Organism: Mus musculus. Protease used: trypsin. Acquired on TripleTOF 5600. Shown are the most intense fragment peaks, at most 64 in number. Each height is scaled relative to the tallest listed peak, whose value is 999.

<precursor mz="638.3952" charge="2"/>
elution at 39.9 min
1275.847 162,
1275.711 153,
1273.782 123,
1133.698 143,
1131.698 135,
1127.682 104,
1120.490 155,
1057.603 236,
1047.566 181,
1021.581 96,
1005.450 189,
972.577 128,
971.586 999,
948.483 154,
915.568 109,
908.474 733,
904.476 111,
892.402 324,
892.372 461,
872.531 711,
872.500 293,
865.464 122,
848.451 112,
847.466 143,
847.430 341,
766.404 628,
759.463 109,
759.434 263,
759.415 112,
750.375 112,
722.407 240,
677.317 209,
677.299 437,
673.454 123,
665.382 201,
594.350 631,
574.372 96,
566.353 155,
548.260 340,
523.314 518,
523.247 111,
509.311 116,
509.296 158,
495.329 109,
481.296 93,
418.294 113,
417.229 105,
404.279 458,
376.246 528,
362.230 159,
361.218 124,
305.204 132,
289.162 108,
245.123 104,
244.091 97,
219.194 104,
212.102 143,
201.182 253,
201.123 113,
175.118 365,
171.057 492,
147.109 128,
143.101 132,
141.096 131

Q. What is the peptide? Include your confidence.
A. (itraq8)-VLGVLEVSR
Est. probability: 99%

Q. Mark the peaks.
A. 175.12 y1, 245.12 y2-NH3, 361.22 y3, 404.28 b1, 673.45 b4, 759.43 y7

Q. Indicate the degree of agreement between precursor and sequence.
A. The calculated m/z equals 638.4005; accordingly, the error equals -8.3 ppm.

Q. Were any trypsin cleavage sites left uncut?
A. The peptide contains none.

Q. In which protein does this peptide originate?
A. Integrin-linked kinase-associated serine/threonine phosphatase 2C (Ilkap, Q8R0F6), residues 283 to 291.